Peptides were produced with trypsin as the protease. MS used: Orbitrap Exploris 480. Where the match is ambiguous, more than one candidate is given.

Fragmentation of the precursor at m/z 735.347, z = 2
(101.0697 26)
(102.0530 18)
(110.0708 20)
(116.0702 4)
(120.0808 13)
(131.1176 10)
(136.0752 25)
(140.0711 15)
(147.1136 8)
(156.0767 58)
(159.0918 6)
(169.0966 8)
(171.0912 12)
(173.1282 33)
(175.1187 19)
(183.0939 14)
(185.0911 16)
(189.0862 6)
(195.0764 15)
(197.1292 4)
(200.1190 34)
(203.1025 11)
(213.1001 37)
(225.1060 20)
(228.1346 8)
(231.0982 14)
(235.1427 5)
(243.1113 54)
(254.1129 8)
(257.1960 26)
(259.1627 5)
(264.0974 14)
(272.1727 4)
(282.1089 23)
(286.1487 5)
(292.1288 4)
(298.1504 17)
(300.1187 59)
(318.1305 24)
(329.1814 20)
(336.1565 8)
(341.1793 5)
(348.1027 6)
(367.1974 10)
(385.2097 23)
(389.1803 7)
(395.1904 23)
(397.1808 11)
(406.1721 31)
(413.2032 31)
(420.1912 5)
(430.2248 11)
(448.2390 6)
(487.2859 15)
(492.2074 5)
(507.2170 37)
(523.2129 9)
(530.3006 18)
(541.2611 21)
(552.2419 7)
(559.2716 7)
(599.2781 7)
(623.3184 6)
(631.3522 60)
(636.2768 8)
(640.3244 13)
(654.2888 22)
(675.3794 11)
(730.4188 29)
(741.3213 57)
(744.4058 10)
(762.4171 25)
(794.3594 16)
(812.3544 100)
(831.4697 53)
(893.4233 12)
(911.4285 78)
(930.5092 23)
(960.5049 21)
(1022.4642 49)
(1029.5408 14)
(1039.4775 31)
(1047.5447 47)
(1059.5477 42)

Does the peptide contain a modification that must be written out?
No modifications to list.

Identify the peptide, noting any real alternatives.
ETSLQVASFTYSH
Match confidence: 99%
Close rivals: none found

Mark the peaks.
* 101.0697 = imm Q
* 102.0530 = a1
* 110.0708 = imm H
* 120.0808 = imm F
* 136.0752 = imm Y
* 156.0767 = y1
* 189.0862 = int(TS)
* 203.1025 = a2
* 228.1346 = int(QV)
* 231.0982 = b2
* 243.1113 = y2
* 300.1187 = b3-H2O
* 318.1305 = b3
* 329.1814 = int(SLQ)
* 336.1565 = int(SFT)
* 406.1721 = y3
* 413.2032 = b4-H2O
* 507.2170 = y4
* 541.2611 = b5-H2O
* 559.2716 = b5
* 636.2768 = y5-H2O
* 640.3244 = b6-H2O
* 654.2888 = y5
* 741.3213 = y6
* 794.3594 = y7-H2O
* 812.3544 = y7
* 893.4233 = y8-H2O
* 911.4285 = y8
* 1022.4642 = y9-NH3
* 1039.4775 = y9

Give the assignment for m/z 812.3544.
Ion y7 is the peak at m/z 812.3544: the last 7 residues (ASFTYSH), charge 1+.